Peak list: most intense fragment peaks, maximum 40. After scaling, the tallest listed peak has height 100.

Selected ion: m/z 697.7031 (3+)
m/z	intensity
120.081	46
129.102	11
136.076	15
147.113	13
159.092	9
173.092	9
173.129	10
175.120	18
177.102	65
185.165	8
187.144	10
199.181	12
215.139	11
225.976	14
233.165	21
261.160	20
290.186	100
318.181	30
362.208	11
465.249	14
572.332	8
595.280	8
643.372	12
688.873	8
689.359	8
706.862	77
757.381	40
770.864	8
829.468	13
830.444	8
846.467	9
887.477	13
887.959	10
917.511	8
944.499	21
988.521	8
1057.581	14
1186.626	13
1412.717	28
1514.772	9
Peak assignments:
175.120 → y1 +R
572.332 → y4 +HFI
643.372 → y5 +A
829.468 → y7 +SV
944.499 → y8 +D
1057.581 → y9 +L
1186.626 → y10 +E
1412.717 → y12 +PE
706.862 → y12(2+)
757.381 → y13(2+) +T
318.181 → b2 +[Carbamidomethyl]-FI
465.249 → b3 +F
177.102 → a1
290.186 → a2
187.144 → int(IT-CO)
215.139 → int(IT)
233.165 → int(IF-CO)
261.160 → int(IF)
362.208 → int(FIT)
120.081 → imm F
Candidate sequences:
* [Carbamidomethyl]-FIFITPEELDSVAHFIR 60%

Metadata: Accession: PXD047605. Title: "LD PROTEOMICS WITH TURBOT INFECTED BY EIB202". This one is from Scophthalmus maximus. The sample: material: liver lipid droplets; time: 48 hours post-injection; treatment: PBS injection (control). The digest was prepared with trypsin. Acquisition: HCD on Q Exactive HF.